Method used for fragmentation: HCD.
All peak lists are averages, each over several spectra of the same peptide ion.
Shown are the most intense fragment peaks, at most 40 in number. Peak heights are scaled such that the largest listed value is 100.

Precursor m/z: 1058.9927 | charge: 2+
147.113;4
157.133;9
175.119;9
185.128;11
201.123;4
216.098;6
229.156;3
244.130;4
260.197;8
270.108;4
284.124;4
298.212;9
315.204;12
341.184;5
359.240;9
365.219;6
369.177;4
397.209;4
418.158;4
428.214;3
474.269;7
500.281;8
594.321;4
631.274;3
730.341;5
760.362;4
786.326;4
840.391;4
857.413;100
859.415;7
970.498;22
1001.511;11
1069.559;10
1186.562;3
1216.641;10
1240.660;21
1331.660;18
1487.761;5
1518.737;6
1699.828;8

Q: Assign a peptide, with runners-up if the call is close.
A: TNSDPDGVDFVIPGNDDAIR
How sure: high
Next best: n/a

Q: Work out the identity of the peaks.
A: 857.413: y8+ | 970.498: y9+ | 1331.660: y12+ | 185.128: AI internal | 1069.559: y10+ | 1216.641: y11+ | 359.240: y3+ | 157.133: AI-CO internal | 175.119: y1+ | 1699.828: y16+ | 474.269: y4+ | 216.098: b2+ | 1487.761: y14+ | 760.362: y7+ | 369.177: PDGV internal | 786.326: b8+ | 418.158: b4+ | 270.108: PDG internal | 840.391: y8-NH3+ | 631.274: PDGVDF internal

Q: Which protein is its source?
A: Small ribosomal subunit protein uS2 (rpsB, P0A7V0), residues 189 to 208.

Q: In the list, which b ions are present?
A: b2, b4 and b8.

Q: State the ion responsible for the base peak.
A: The annotation at m/z 857.413 is y8+, which stands for the last 8 residues (PGNDDAIR), charge 1+.

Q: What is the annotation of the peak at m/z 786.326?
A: It is b8+ at m/z 786.326: the first 8 residues (TNSDPDGV), charge 1+.